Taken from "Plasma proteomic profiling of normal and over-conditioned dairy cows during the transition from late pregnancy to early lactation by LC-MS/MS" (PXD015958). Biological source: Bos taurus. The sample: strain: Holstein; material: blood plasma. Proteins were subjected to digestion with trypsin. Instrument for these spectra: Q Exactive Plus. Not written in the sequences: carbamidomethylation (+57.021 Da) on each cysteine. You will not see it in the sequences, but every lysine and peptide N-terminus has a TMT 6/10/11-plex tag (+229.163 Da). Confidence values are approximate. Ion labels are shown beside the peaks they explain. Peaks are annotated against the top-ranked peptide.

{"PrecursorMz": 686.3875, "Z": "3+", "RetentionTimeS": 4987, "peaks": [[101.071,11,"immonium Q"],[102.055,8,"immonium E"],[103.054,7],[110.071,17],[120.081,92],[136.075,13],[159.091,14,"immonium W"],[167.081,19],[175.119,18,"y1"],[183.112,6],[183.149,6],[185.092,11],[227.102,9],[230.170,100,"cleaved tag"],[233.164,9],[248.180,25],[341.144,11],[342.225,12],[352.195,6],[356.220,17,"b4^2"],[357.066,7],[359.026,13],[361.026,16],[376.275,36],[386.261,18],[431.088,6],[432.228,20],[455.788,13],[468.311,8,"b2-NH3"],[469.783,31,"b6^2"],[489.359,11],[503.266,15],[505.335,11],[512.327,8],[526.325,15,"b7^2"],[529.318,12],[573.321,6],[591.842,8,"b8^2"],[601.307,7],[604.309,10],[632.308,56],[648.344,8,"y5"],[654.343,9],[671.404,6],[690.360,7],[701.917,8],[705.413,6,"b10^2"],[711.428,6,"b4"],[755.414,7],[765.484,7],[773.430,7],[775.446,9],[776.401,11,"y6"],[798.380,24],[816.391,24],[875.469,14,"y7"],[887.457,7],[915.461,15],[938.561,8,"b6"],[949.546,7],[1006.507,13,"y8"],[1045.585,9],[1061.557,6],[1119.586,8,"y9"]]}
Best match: RVPEVQLMVQSSWLR (0.99)
PTMs: only the fixed ones | Chemical formula: C89[13C]4H154N25[15N]O24S | Precursor neutral mass: 2056.141 Da | Order not fixed by the main ion series: R1-E4, V5-Q6, S11-L14